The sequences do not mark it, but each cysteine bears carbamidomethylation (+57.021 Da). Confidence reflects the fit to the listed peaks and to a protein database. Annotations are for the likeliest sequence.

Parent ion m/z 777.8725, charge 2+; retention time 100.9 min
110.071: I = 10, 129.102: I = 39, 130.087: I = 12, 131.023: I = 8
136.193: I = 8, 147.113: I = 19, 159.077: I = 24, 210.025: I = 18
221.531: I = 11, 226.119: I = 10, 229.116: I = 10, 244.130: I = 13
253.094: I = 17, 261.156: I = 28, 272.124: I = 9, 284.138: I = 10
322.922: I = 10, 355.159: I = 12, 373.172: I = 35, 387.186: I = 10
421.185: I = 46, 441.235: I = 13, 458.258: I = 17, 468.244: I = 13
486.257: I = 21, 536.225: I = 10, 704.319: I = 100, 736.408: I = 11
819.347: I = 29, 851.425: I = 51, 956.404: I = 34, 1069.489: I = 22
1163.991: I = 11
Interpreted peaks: 147.113 (y1 +K); 261.156 (y2 +N); 421.185 (y3 +C); 704.319 (y5 +PW); 819.347 (y6 +D); 956.404 (y7 +H); 1069.489 (y8 +L); 159.077 (b2 +TG); 373.172 (b4 +VD); 486.257 (b5 +L); 851.425 (b8 +LHD); 129.102 (y1-H2O); 130.087 (y1-NH3); 244.130 (y2-NH3); 355.159 (b4-H2O); 468.244 (b5-H2O); 458.258 (a5); 253.094 (internal HD); 272.124 (internal GVD); 284.138 (internal PW); 536.225 (internal HDPW); 110.071 (imm. H)
Proposed peptide: TGVDLLHDPWCNK
Est. probability: 99%
Chemical formula: C68H103N19O21S
Precursor error: +0.5 ppm
Bond coverage: 9 of 12
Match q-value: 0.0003
Protein match: Malic enzyme (CHLRE_06g268750v5, A0A2K3DN65)
Species: Chlamydomonas reinhardtii
Precursor neutral mass: 1553.730 Da

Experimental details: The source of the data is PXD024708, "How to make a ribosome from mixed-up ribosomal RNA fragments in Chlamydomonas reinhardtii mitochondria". Material from Chlamydomonas reinhardtii was analysed. The sample was digested using trypsin. The measurements were made on Q Exactive.